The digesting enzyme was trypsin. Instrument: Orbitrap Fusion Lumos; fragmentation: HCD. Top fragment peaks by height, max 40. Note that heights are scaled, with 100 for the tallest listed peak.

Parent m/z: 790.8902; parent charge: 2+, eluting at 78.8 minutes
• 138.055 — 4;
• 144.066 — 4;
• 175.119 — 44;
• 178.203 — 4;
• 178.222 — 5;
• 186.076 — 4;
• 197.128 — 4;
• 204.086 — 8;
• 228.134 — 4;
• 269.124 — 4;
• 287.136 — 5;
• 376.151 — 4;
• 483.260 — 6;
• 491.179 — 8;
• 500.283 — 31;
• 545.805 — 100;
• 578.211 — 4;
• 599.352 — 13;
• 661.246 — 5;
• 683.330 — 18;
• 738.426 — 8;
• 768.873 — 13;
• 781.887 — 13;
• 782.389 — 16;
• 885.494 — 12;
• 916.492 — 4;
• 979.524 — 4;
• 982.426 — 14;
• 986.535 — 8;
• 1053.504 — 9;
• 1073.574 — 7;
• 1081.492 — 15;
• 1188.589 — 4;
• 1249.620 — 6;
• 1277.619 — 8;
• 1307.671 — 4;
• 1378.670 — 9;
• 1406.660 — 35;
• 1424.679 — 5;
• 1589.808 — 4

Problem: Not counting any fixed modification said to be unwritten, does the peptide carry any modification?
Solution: Yep: cyclisation to pyroglutamate on the N-terminus.

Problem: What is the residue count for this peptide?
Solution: 13 residues.

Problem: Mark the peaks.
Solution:
175.119,y1
500.283,y4
599.352,y5
545.805,y9++
376.151,b3
491.179,b4
578.211,b5
982.426,b8
1081.492,b9
1277.619,b11
1406.660,b12
287.136,y2-NH3
483.260,y4-NH3
738.426,y6-NH3
885.494,y7-NH3
986.535,y8-NH3
1073.574,y9-NH3
661.246,b6-H2O
1053.504,a9
1249.620,a11
1378.670,a12
781.887,prec-H2O++
197.128,internal VP
782.389,prec-H2O++ 13C

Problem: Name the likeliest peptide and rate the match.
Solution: (pyro)-QYTDSTFRVPVER (0.99)